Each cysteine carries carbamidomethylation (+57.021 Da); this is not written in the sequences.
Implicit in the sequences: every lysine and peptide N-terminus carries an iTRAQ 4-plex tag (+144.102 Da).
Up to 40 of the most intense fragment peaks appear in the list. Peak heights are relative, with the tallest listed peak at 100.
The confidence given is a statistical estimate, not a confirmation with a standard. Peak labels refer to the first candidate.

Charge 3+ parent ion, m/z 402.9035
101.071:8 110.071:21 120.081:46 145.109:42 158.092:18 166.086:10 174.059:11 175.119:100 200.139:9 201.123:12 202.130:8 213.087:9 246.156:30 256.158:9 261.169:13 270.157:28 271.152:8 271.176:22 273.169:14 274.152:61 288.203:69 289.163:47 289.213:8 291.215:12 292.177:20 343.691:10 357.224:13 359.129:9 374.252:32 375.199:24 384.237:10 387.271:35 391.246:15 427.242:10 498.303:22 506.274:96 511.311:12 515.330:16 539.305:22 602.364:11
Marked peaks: 175.119 -> y1, 288.203 -> y2, 387.271 -> y3, 515.330 -> y4, 602.364 -> y5, 292.177 -> b1, 391.246 -> b2, 506.274 -> b3, 158.092 -> y1-17, 271.176 -> y2-17, 498.303 -> y4-17, 101.071 -> Imm-Q, 120.081 -> Imm-F, 145.109 -> cleaved tag
Possible identities:
1. FVDVSQVIR 0.99
Mods: only the fixed ones | Chemical formula: C52[13C]3H91N14[15N]O15 | Calculated mass: 1205.6890 Da | Mass error: -0.3 ppm | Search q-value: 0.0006 | From protein: Glutathione hydrolase 1 proenzyme (Ggt1, Q60928) | Residues: 334-342 | Protein's organism: Mus musculus | Measured neutral mass: 1205.689 Da

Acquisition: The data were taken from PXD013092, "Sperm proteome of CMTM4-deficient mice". Source species: Mus musculus. Experimental condition: material: sperm; itraq mix: Cmtm4 knockout and wild type. Enzyme used for proteolysis: trypsin. Recorded on Q Exactive.